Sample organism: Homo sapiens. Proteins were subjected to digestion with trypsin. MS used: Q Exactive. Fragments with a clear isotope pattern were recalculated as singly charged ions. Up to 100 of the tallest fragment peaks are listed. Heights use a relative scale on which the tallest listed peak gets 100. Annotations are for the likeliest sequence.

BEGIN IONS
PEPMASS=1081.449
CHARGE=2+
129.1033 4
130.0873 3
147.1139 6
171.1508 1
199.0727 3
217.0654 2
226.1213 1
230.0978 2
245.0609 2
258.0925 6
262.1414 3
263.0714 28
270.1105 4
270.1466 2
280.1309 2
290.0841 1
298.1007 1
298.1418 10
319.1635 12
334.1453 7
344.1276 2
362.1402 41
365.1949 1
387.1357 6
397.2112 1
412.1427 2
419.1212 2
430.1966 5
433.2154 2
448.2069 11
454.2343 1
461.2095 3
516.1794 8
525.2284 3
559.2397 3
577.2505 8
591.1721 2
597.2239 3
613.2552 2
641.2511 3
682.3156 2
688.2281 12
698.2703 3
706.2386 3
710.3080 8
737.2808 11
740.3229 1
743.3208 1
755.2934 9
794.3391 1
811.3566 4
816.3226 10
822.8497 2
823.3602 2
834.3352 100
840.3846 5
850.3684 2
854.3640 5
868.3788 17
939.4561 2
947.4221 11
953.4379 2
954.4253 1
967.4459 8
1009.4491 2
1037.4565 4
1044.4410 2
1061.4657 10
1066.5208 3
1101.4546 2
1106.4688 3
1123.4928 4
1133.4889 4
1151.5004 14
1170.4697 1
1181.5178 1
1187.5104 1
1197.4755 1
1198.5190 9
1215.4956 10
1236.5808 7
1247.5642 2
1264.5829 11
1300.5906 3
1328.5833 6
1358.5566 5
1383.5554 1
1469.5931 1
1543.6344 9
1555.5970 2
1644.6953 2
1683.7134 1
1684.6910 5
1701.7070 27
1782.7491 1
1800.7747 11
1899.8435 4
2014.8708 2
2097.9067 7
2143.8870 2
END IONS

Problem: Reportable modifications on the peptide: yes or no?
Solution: Modified: yes (oxidation on M1, carbamidomethylation on C9 and carbamidomethylation on C14).

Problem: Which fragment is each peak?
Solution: [(147.1139, "y1"), (262.1414, "y2"), (319.1635, "y3"), (448.2069, "y4"), (577.2505, "y5"), (737.2808, "y6"), (834.3352, "y7"), (947.4221, "y8"), (1061.4657, "y9"), (1198.5190, "y10"), (1358.5566, "y11"), (1543.6344, "y13"), (1644.6953, "y14"), (822.8497, "y14++"), (1701.7070, "y15"), (1800.7747, "y16"), (1899.8435, "y17"), (2014.8708, "y18"), (263.0714, "b2"), (362.1402, "b3"), (461.2095, "b4"), (1101.4546, "b10"), (1215.4956, "b11"), (1328.5833, "b12"), (129.1033, "y1-H2O"), (130.0873, "y1-NH3"), (430.1966, "y4-H2O"), (559.2397, "y5-H2O"), (816.3226, "y7-H2O"), (1044.4410, "y9-NH3"), (1469.5931, "y12-NH3"), (1684.6910, "y15-NH3"), (199.0727, "b2-CH4SO"), (245.0609, "b2-H2O"), (298.1418, "b3-CH4SO"), (344.1276, "b3-H2O"), (397.2112, "b4-CH4SO"), (454.2343, "b5-CH4SO"), (1037.4565, "b10-CH4SO"), (1151.5004, "b11-CH4SO"), (1197.4755, "b11-H2O"), (1264.5829, "b12-CH4SO"), (334.1453, "a3"), (433.2154, "a4"), (1300.5906, "a12"), (230.0978, "int(PC(+57.02)-CO)"), (258.0925, "int(PC(+57.02))"), (290.0841, "int(C(+57.02)E)"), (298.1007, "int(C(+57.02)H)"), (365.1949, "int(HNI)"), (387.1357, "int(PC(+57.02)E)"), (412.1427, "int(C(+57.02)HN)"), (516.1794, "int(PC(+57.02)EE)"), (525.2284, "int(C(+57.02)HNI)"), (688.2281, "int(PC(+57.02)EEGD)")]

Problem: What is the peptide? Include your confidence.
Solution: M(+15.99)DVVGTGQC(+57.02)HNIPC(+57.02)EEGDK (99%)

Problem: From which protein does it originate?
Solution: Gamma-interferon-inducible protein 16 (IFI16, Q16666), residues 343 to 361.